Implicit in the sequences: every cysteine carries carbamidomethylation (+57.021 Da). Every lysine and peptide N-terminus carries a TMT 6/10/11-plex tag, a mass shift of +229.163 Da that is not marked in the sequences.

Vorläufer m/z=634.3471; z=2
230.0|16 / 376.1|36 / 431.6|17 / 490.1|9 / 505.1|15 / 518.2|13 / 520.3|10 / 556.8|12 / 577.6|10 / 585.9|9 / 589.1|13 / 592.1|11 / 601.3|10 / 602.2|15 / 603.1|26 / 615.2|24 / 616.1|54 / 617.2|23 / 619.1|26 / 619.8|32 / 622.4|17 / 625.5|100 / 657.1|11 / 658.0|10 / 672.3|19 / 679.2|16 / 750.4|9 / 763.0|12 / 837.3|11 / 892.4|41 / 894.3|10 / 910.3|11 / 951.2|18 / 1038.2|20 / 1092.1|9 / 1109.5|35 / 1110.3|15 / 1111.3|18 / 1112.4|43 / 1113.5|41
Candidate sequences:
  SGGSASSEK - 0.99
Modifications: only the fixed ones
Elemental formula: C46[13C]8H92N12[15N]2O20
Calculated mass: 1266.6821 Da
Intensity explained: 36%
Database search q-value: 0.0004
Organism: Mus musculus
Precursor neutral mass: 1266.680 Da
Order not shown by the fragments: none
What each peak is: 376.1 (y1), 505.1 (y2), 592.1 (y3), 679.2 (y4), 750.4 (y5), 837.3 (y6), 894.3 (y7), 951.2 (y8), 518.2 (b4), 589.1 (b5), 892.4 (b8), 490.1 (a4), 625.5 (p-18(2+))

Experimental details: The sample originates from Mus musculus. Sample details: material: jejunal tissue. Cleavage enzyme: trypsin. Instrument: Orbitrap Fusion Lumos; fragmentation: CID. Fragments were measured at unit resolution, so match them within 0.5 m/z.